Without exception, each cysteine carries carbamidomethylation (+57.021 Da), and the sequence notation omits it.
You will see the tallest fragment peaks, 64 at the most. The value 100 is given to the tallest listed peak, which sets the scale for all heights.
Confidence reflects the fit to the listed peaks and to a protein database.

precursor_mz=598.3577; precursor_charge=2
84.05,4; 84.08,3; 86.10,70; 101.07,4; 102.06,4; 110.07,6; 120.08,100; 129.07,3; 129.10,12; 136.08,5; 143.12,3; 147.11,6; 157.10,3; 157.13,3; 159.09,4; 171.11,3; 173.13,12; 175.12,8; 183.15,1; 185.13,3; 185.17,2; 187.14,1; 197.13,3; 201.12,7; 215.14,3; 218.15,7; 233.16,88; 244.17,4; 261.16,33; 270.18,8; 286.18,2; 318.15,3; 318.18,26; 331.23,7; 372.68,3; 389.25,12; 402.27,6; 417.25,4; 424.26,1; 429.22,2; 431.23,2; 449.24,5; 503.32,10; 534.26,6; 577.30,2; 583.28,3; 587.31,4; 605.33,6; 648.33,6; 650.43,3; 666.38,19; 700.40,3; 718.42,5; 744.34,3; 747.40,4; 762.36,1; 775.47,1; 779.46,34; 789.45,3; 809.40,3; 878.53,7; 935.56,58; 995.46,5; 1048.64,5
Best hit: FLGVLYTAIAK
Confidence in the match: very high
PTMs: none
Chemical formula: C59H94N12O14
Mass error: -0.3 ppm
Share of listed intensity explained: 81%
Bond coverage: 10 of 10
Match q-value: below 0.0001
Stretches of unproven order: none
What each peak is: y1 = 147.11; y2 = 218.15; y3 = 331.23; y4 = 402.27; y5 = 503.32; y6 = 666.38; y7 = 779.46; y8 = 878.53; y9 = 935.56; y10 = 1048.64; b2 = 261.16; b3 = 318.18; b4 = 417.25; y1-H2O = 129.10; y2-NH3 = 201.12; a2 = 233.16; a4 = 389.25; int. LG-CO = 143.12; int. GV = 157.10; int. AI-CO = 157.13; int. LG = 171.11; int. AI = 185.13; int. LGV = 270.18; int. TAI = 286.18; imm K-NH3 = 84.08; imm L/I = 86.10; imm F = 120.08; imm Y = 136.08

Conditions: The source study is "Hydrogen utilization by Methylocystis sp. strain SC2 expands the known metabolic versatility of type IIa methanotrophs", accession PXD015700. Taxonomy: Methylocystis hydrogenophila. Sample details: strain: SC2; material: cells. The protease used was trypsin. Which instrument? Q Exactive.